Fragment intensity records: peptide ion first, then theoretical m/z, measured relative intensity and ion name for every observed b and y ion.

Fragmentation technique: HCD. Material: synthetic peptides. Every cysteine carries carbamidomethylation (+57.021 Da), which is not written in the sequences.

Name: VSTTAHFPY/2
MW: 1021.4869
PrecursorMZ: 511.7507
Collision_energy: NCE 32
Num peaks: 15
182.081 91 y_1
187.108 49 b_2
279.134 100 y_2
288.155 6 b_3
368.177 3 y_6++
418.701 4 y_7++
426.202 29 y_3
462.217 14 y_8++
563.261 17 y_4
597.299 13 b_6
634.298 11 y_5
735.346 19 y_6
744.367 15 b_7
836.394 27 y_7
923.426 35 y_8

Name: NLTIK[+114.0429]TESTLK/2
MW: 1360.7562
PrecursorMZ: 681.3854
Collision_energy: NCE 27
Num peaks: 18
147.113 10 y_1
228.134 41 b_2
260.197 3 y_2
329.182 17 b_3
361.245 4 y_3
448.277 12 y_4
460.756 12 y_7++
517.298 13 y_8++
567.822 48 y_9++
577.319 8 y_5
624.364 29 y_10++
678.367 45 y_6
684.404 5 b_5
914.494 2 b_7
920.505 76 y_7
1033.589 50 y_8
1134.636 100 y_9
1215.658 3 b_10

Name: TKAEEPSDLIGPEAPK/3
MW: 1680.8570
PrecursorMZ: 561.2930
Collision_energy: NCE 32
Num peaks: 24
147.113 3 y_1
230.150 5 b_2
244.166 35 y_2
271.153 11 y_5++
299.663 6 y_6++
301.187 1 b_3
315.203 12 y_3
328.666 2 b_6++
356.205 5 y_7++
429.696 8 b_8++
430.230 4 b_4
444.245 4 y_4
486.238 5 b_9++
541.298 25 y_5
559.272 15 b_5
562.303 1 y_11++
598.320 100 y_6
711.404 31 y_7
743.357 2 b_7
824.488 3 y_8
858.384 36 b_8
939.515 3 y_9
971.468 26 b_9
1084.552 1 b_10

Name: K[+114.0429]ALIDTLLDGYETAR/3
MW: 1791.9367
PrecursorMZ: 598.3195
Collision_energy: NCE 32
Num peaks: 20
175.119 6 y_1
246.156 3 y_2
314.182 3 b_2
320.158 1 y_5++
347.204 13 y_3
378.716 3 b_6++
427.266 10 b_3
462.725 1 y_8++
476.246 24 y_4
540.350 9 b_4
639.310 15 y_5
655.377 10 b_5
696.331 66 y_6
756.425 53 b_6
811.358 100 y_7
869.509 47 b_7
924.442 37 y_8
982.593 2 b_8
1037.526 1 y_9
1154.642 2 b_10

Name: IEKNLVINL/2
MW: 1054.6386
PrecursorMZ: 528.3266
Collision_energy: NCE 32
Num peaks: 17
132.102 29 y_1
243.134 27 b_2
246.145 100 y_2
299.682 2 b_5++
349.216 9 b_6++
359.229 18 y_3
371.229 10 b_3
405.758 3 b_7++
458.297 2 y_4
462.779 2 b_8++
485.272 27 b_4
598.356 49 b_5
697.424 98 b_6
810.508 38 b_7
813.519 28 y_7
924.551 11 b_8
942.562 14 y_8

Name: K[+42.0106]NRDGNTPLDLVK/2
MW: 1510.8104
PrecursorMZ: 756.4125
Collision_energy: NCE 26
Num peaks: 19
147.113 31 y_1
246.181 24 y_2
285.156 4 b_2
359.265 25 y_3
474.292 8 y_4
556.284 10 b_4
577.283 100 b_10++
633.826 39 b_11++
671.360 2 y_12++
683.360 17 b_12++
684.429 17 y_6
727.348 4 b_6
828.396 31 b_7
956.541 8 y_9
1038.533 11 b_9
1071.568 3 y_10
1153.560 60 b_10
1266.644 32 b_11
1365.712 31 b_12

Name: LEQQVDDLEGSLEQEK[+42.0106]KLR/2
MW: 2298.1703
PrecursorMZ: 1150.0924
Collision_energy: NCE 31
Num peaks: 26
175.119 18 y_1
243.134 18 b_2
288.203 13 y_2
371.193 23 b_3
416.298 15 y_3
499.251 33 b_4
586.404 17 y_4
598.320 13 b_5
713.346 4 b_6
715.446 13 y_5
793.923 5 y_13++
828.373 11 b_7
843.505 22 y_6
900.971 6 y_15++
965.000 5 y_16++
972.547 24 y_7
1029.029 15 y_17++
1070.500 4 b_9
1085.631 24 y_8
1172.663 19 y_9
1229.685 100 y_10
1358.727 64 y_11
1471.812 40 y_12
1586.838 33 y_13
1701.865 46 y_14
1800.934 18 y_15

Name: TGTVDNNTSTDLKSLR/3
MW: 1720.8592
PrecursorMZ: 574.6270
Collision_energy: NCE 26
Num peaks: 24
159.076 11 b_2
175.119 2 y_1
260.124 12 b_3
308.711 7 y_5++
359.193 2 b_4
375.235 7 y_3
416.748 1 y_7++
460.264 3 y_8++
474.219 2 b_5
503.330 3 y_4
510.788 6 y_9++
567.809 9 y_10++
616.414 4 y_5
624.831 21 y_11++
674.323 4 b_13++
682.344 100 y_12++
731.441 3 y_6
731.878 49 y_13++
774.381 2 b_15++
782.402 21 y_14++
810.913 13 y_15++
832.489 4 y_7
919.521 7 y_8
1020.568 3 y_9

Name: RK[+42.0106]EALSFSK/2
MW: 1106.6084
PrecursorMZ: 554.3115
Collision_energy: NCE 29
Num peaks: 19
147.113 56 y_1
234.145 100 y_2
264.150 2 b_4++
327.214 1 b_2
364.208 16 b_6++
381.213 27 y_3
437.743 3 b_7++
456.257 10 b_3
468.245 24 y_4
481.259 7 b_8++
527.294 18 b_4
581.329 6 y_5
640.378 52 b_5
652.366 5 y_6
727.410 80 b_6
781.409 1 y_7
874.478 94 b_7
951.515 3 y_8
961.510 62 b_8

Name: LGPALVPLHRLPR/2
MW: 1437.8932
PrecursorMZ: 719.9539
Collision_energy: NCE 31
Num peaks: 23
175.119 24 y_1
268.166 14 b_3
272.172 20 y_2
339.203 40 b_4
385.256 11 y_3
444.780 34 y_7++
452.287 44 b_5
494.314 11 y_8++
527.830 2 b_10++
541.357 5 y_4
550.856 8 y_9++
551.355 40 b_6
634.901 54 y_11++
663.412 47 y_12++
678.416 7 y_5
888.553 100 y_7
898.551 6 b_9
987.621 19 y_8
1054.652 11 b_10
1100.705 11 y_9
1167.736 11 b_11
1171.742 4 y_10
1264.789 7 b_12

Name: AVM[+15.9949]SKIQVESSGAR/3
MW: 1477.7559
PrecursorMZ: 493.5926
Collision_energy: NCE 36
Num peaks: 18
171.113 40 b_2
175.119 29 y_1
246.156 2 y_2
303.178 23 y_3
318.148 12 b_3
390.210 29 y_4
405.180 2 b_4
477.242 100 y_5
537.799 15 y_10++
581.315 9 y_11++
606.284 91 y_6
654.832 23 y_12++
705.353 76 y_7
774.418 4 b_7
833.411 92 y_8
946.495 77 y_9
1074.590 7 y_10
1161.622 3 y_11

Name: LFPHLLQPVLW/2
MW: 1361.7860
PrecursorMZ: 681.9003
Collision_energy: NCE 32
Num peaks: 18
205.097 95 y_1
261.160 12 b_2
318.181 89 y_2
358.213 1 b_3
425.253 20 b_7++
473.779 27 b_8++
495.271 15 b_4
514.302 19 y_4
523.313 3 b_9++
608.355 33 b_5
625.358 2 y_10++
642.361 1 y_5
721.440 36 b_6
849.498 100 b_7
946.551 5 b_8
1045.619 33 b_9
1102.641 4 y_9
1158.703 9 b_10